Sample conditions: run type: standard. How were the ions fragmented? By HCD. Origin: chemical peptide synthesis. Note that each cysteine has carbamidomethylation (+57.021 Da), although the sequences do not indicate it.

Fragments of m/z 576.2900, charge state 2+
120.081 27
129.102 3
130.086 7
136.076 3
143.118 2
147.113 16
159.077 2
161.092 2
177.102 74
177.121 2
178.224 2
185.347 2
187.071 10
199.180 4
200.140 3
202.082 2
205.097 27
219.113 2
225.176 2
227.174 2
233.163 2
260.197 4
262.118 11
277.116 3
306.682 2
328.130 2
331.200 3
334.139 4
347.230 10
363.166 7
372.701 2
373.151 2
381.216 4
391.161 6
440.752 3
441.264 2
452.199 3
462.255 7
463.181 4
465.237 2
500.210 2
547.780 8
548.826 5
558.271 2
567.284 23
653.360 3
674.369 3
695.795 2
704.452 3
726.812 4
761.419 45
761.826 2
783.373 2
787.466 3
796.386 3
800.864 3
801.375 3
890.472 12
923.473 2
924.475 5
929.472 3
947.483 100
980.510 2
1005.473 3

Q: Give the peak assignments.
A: 947.48 y8+; 177.10 a2+; 761.42 y6+; 205.10 b2+; 120.08 immonium F; 567.28 p-H2O++; 147.11 y1+; 890.47 y7+; 262.12 b3+; 187.07 int(GE); 347.23 y3+; 547.78 y9++; 130.09 y1-NH3+; 462.26 y4+; 363.17 a4+; 391.16 b4+; 260.20 y2+; 381.22 y6++; 334.14 int(FGE); 129.10 y1-H2O+; 929.47 y8-H2O+; 1005.47 b9+; 373.15 b4-H2O+; 372.70 y6-NH3++; 465.24 y8-H2O++; 159.08 int(GE-CO)

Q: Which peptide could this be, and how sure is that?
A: GFGEWLDSIK, 0.99

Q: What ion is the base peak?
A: For m/z 947.483, the assignment is y8+: the last 8 residues (GEWLDSIK), charge 1+.

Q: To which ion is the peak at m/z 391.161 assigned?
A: Ion b4+ is the peak at m/z 391.161: the first 4 residues (GFGE), charge 1+.